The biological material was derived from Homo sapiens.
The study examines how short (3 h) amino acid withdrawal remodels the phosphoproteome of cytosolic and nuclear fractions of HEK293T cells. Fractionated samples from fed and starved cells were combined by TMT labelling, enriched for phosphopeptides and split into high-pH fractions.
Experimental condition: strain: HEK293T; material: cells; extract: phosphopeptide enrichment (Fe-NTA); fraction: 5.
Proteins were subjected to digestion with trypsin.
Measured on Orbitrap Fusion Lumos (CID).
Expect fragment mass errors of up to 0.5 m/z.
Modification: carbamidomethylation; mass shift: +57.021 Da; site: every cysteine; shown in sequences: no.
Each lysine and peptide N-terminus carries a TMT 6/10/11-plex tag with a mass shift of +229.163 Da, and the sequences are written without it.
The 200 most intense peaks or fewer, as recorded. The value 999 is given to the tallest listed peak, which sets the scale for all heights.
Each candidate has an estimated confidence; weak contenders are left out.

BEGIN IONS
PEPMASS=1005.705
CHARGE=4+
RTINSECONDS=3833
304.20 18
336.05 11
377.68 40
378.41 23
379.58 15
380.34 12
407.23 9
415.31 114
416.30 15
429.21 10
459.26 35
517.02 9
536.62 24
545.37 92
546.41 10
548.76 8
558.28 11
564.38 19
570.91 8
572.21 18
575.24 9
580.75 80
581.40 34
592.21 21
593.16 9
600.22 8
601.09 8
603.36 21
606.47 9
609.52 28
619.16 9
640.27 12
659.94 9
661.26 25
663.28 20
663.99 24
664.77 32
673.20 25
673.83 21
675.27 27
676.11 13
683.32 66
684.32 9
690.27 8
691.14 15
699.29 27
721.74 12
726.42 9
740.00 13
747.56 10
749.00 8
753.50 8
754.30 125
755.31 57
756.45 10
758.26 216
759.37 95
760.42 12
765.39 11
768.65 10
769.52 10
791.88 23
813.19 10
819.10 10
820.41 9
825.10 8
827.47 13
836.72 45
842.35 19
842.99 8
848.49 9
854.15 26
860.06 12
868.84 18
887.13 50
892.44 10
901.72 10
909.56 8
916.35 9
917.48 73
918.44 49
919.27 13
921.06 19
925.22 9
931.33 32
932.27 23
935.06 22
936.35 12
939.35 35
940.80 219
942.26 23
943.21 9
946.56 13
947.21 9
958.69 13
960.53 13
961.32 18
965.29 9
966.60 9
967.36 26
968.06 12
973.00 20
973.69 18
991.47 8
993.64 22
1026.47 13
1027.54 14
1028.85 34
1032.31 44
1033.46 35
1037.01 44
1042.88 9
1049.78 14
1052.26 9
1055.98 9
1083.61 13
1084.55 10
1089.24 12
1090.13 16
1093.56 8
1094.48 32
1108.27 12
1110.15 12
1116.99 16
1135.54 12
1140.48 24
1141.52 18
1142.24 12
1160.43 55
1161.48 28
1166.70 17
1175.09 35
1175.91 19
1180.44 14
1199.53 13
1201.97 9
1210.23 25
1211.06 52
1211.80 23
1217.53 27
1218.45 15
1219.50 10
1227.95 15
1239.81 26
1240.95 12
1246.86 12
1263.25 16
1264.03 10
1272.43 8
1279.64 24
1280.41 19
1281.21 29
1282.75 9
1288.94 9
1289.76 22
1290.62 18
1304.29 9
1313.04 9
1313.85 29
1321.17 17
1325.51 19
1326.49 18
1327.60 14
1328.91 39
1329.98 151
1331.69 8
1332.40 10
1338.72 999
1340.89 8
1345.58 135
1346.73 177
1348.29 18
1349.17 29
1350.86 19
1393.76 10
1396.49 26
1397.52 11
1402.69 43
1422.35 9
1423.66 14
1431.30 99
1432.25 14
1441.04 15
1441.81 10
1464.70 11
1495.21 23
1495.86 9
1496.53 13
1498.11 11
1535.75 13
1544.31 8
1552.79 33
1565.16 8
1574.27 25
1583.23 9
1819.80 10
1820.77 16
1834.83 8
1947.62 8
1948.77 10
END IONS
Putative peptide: GQPGNAYDGAGQPSAAYLSM(+15.99)SQGAVANANST(+79.97)PPPYER
Assignment confidence: 85%
Alternative assignments: GQPGNAYDGAGQPSAAYLSM(+15.99)SQGAVANANS(+79.97)TPPPYER - 15%
Modifications: oxidation on M20 and phosphorylation on T31
Calculated monoisotopic mass: 4018.7996 Da
Explained intensity: 29%
Backbone bonds with an ion: 17 of 36
Taxon: Homo sapiens
Order not fixed by the main ion series: G1-Q2, P3-N5, P13-A16, Y17-L18, S19-V25, N27-A28, N29-S30, P33-R37
Marked peaks, taking the likeliest candidate: b2 (415.31), b2 M+1 (416.30), b9++ (545.37), b10++ (580.75), y5 (661.26), y11++ (663.28), b5 (683.32), b5 M+1 (684.32), b6 (754.30), b6 M+1 (755.31), y6 (758.26), y6 M+1 (759.37), b7 (917.48), b7 M+1 (918.44), y7 (939.35), b8 (1032.31), b8 M+1 (1033.46), y19++ (1037.01), y9 (1140.48), y9 M+1 (1141.52), b10 (1160.43), y21++ (1175.09), b11 (1217.53), b11 M+1 (1218.45), y25-NH3++ (1329.98), b12 (1345.58), y12 (1396.49)